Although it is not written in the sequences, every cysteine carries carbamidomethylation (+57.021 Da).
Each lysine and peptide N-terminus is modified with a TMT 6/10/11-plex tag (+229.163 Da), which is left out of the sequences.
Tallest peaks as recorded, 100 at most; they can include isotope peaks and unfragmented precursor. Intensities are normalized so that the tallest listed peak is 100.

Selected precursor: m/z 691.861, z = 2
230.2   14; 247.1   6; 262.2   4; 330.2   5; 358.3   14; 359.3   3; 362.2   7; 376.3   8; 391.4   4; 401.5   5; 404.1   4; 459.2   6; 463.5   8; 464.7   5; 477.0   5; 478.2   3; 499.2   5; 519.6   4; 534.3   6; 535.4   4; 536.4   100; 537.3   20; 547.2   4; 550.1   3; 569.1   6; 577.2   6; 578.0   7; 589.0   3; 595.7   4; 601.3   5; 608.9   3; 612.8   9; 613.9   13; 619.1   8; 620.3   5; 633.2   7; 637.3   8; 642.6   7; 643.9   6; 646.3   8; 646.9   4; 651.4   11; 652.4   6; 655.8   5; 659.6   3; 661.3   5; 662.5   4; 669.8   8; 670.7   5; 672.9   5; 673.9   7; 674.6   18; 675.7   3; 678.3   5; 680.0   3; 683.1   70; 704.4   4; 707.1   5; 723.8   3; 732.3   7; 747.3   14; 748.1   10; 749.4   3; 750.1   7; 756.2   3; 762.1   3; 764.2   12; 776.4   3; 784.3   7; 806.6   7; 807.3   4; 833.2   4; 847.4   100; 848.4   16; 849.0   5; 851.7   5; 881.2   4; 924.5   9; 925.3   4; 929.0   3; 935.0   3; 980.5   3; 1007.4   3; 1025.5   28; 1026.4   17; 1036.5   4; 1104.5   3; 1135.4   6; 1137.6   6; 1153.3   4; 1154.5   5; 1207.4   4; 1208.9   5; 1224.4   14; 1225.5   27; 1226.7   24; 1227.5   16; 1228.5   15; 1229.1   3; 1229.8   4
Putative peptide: QTCLDCK, 99%
Modifications: only the fixed ones; Formula: C51[13C]8H101N13[15N]2O18S2; Matched intensity: 44%; Cleavages seen: 5 of 6; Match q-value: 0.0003; Stretches of unproven order: C3-L4
Ions assigned:
m/z 376.3: y1
m/z 536.4: y2
m/z 651.4: y3
m/z 924.5: y5
m/z 1025.5: y6
m/z 732.3: b4
m/z 847.4: b5
m/z 601.3: b3-18
m/z 330.2: a1
m/z 358.3: b1 or y1-18
m/z 683.1: precursor-18^2
m/z 537.3: y2 13C
m/z 848.4: b5 13C
m/z 925.3: y5 13C
m/z 1026.4: y6 13C

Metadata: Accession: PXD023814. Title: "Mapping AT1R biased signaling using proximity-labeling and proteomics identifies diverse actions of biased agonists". Organism(s): Homo sapiens. Recorded for this sample: material: cells (streptavidin-enriched proximity-labeled proteins); genotype: doxycycline-inducible AT1R-APEX overexpression; extract: biotin-streptavidin enrichment; method: TMT multiplexed labeling, Orbitrap. The proteins were cleaved with trypsin. The technique used to fragment the peptides was CID. MS2 resolution: low (0.5 m/z tolerance).